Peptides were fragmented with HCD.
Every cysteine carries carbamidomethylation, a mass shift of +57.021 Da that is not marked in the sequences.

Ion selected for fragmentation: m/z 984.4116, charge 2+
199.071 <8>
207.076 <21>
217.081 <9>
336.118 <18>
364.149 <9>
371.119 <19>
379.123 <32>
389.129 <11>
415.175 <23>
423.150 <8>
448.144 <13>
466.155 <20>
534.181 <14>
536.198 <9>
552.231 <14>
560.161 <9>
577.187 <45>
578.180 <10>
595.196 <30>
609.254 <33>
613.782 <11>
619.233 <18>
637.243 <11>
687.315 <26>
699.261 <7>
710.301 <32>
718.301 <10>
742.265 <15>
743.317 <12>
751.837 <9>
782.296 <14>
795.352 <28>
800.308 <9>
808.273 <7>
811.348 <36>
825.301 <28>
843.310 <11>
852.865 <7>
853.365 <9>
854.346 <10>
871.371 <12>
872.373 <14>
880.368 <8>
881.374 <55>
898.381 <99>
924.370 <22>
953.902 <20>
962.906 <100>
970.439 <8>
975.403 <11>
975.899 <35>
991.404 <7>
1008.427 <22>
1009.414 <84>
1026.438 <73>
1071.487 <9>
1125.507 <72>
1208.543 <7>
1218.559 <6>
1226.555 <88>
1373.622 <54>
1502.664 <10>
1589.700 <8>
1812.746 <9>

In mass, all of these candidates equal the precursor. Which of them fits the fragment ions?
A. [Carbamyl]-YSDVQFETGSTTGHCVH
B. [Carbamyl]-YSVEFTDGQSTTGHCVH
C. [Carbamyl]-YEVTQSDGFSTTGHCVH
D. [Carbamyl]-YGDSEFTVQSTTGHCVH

D = [Carbamyl]-YGDSEFTVQSTTGHCVH.

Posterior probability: 0.99
Annotated peaks:
m/z 415.175: y3 +CVH
m/z 552.231: y4 +H
m/z 609.254: y5 +G
m/z 710.301: y6 +T
m/z 811.348: y7 +T
m/z 898.381: y8 +S
m/z 1026.438: y9 +Q
m/z 1125.507: y10 +V
m/z 1226.555: y11 +T
m/z 613.782: y11²⁺
m/z 1373.622: y12 +F
m/z 687.315: y12²⁺
m/z 1502.664: y13 +E
m/z 751.837: y13²⁺
m/z 1589.700: y14 +S
m/z 795.352: y14²⁺
m/z 852.865: y15²⁺ +D
m/z 881.374: y16²⁺ +G
m/z 207.076: b1 +[Carbamyl]-Y
m/z 379.123: b3 +GD
m/z 466.155: b4 +S
m/z 595.196: b5 +E
m/z 742.265: b6 +F
m/z 843.310: b7 +T
m/z 1812.746: b16
m/z 880.368: y8-H2O
m/z 1008.427: y9-H2O
m/z 1009.414: y9-NH3
m/z 1208.543: y11-H2O
m/z 743.317: y13-NH3²⁺
m/z 872.373: y16-H2O²⁺
m/z 448.144: b4-H2O
m/z 577.187: b5-H2O
m/z 825.301: b7-H2O
m/z 924.370: b8-H2O
m/z 975.403: precursor-H2O²⁺
m/z 975.899: precursor-NH3²⁺
m/z 199.071: int SE-H2O
m/z 217.081: int SE
m/z 364.149: int SEF
m/z 389.129: int GDSE
m/z 853.365: y15²⁺+i